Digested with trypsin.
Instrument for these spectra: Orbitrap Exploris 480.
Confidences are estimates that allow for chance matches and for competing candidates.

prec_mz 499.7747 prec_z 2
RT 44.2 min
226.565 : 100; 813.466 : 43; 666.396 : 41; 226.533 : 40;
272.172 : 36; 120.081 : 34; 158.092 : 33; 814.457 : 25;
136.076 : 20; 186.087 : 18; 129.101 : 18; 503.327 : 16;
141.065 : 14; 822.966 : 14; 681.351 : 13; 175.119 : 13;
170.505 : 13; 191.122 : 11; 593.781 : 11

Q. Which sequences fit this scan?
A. NAFYSIKR (confidence 0.99)

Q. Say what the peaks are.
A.
175.119  y1
503.327  y4
666.396  y5
813.466  y6
186.087  b2
158.092  a2
120.081  F immonium
136.076  Y immonium

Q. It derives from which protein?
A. Enolase (eno, A0A7V4KBJ3, Fervidobacterium pennivorans), residues 137 to 144.